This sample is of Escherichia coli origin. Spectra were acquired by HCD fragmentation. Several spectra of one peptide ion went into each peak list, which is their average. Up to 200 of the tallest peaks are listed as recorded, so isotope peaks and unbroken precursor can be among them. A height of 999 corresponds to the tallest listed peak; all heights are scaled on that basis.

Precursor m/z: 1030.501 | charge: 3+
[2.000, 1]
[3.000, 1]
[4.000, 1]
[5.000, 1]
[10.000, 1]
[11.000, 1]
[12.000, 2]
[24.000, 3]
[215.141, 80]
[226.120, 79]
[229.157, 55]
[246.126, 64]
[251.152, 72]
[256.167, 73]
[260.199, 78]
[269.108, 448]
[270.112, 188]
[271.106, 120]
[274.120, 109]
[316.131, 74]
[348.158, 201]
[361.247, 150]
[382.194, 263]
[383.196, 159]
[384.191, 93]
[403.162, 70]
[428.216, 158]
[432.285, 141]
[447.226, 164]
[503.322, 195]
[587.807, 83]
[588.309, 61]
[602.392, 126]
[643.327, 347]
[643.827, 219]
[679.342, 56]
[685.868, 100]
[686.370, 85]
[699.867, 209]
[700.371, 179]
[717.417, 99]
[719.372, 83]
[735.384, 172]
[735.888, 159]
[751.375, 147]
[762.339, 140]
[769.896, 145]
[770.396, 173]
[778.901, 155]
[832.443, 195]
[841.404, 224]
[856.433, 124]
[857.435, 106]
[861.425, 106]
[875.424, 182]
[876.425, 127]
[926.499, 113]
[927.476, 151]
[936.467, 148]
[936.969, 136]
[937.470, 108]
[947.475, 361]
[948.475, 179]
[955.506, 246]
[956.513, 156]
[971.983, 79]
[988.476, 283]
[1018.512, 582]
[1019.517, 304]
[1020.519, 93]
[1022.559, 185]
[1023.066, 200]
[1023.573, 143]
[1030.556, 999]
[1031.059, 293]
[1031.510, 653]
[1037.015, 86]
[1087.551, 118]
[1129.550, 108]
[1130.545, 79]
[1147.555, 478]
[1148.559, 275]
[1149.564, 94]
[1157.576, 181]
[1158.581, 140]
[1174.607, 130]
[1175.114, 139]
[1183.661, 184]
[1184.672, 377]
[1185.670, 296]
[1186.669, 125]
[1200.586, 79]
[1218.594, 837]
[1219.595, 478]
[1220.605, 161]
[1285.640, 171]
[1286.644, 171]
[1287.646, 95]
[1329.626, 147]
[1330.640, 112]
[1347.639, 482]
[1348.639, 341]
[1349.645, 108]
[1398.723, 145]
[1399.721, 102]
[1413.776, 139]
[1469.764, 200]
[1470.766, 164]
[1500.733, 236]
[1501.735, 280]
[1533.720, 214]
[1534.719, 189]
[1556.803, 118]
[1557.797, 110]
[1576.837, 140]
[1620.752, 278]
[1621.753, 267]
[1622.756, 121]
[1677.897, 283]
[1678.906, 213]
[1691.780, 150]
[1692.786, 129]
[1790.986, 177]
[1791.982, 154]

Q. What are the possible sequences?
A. ALKDYQHVMAQLASWEAEADDDVAATIK (confident)

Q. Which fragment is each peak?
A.
mz,ion
260.199,y_2+
361.247,y_3+
432.285,y_4+
503.322,y_5+
602.392,y_6+
717.417,y_7+
832.443,y_8+
947.475,y_9+
1018.512,y_10+
1147.555,y_11+
1218.594,y_12+
1347.639,y_13+
1533.720,y_14+
1620.752,y_15+
1691.780,y_16+
719.372,b_6+
856.433,b_7+
955.506,b_8+
1157.576,b_10+
1285.640,b_11+
643.327,b_11++
1398.723,b_12+
699.867,b_12++
1469.764,b_13+
735.384,b_13++
1556.803,b_14+
778.901,b_14++
936.467,b_16++
971.983,b_17++
1129.550,b_20++
1329.626,b_24++
1200.586,y_12-H2O+
1500.733,y_27-H2O++
769.896,b_14-H2O++
770.396,b_14-NH3++
215.141,int. TI
246.126,int. SW-CO
274.120,int. SW
316.131,int. WE
403.162,int. SWE
643.827,b_11++ isotope
700.371,b_12++ isotope
735.888,b_13++ isotope
857.435,b_7+ isotope
936.969,b_16++ isotope
937.470,b_16++ 2nd isotope
948.475,y_9+ isotope
956.513,b_8+ isotope
1019.517,y_10+ isotope
1020.519,y_10+ 2nd isotope
1148.559,y_11+ isotope
1149.564,y_11+ 2nd isotope
1158.581,b_10+ isotope
1219.595,y_12+ isotope
1220.605,y_12+ 2nd isotope
1286.644,b_11+ isotope
1287.646,b_11+ 2nd isotope
1348.639,y_13+ isotope
1349.645,y_13+ 2nd isotope
1399.721,b_12+ isotope
1470.766,b_13+ isotope
1534.719,y_14+ isotope
1557.797,b_14+ isotope
1621.753,y_15+ isotope
1622.756,y_15+ 2nd isotope
1692.786,y_16+ isotope

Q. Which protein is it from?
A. Uncharacterized protein GfcC (gfcC, P75883), residues 74 to 101.

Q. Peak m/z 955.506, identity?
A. m/z 955.506 = b_8+; the first 8 residues (ALKDYQHV), charge 1+.